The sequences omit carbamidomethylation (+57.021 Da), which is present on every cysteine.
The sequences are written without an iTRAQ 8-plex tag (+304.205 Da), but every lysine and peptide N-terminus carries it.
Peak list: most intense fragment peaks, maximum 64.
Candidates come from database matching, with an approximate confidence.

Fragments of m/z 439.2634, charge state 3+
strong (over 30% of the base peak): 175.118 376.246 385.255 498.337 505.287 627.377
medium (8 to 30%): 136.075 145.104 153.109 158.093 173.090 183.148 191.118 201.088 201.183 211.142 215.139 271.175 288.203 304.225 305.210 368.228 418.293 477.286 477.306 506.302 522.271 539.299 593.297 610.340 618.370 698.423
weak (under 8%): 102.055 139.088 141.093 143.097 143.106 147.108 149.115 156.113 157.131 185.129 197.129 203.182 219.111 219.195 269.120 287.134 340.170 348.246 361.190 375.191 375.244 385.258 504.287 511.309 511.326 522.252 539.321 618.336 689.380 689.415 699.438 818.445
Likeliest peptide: AELAELPLR, 99%
Modified residues: only the fixed ones; Formula: C52[13C]7H102N15[15N]O17; Theoretical neutral mass: 1314.7814 Da; Error: -9.9 ppm; Matched intensity: 63%; Cleavages seen: 8 of 8; Observed mass: 1314.768 Da
Ion assignments: 102.055 -> imm E, 157.131 -> int. LA-CO, 158.093 -> y1-NH3, 175.118 -> y1, 183.148 -> int. LP-CO, 185.129 -> int. LA, 211.142 -> int. LP, 271.175 -> y2-NH3, 288.203 -> y2, 305.210 -> intact tag, 348.246 -> a1, 368.228 -> y3-NH3, 376.246 -> b1, 385.255 -> y3, 477.306 -> a2, 498.337 -> y4, 505.287 -> b2, 610.340 -> y5-NH3, 618.370 -> b3, 627.377 -> y5, 689.415 -> b4, 698.423 -> y6, 818.445 -> b5

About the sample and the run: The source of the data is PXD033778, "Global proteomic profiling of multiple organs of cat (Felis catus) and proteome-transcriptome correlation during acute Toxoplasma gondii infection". Origin (species): Felis catus. Recorded for this sample: time: 7 days post-infection. The digest was prepared with trypsin. The mass spectrometer was TripleTOF 5600.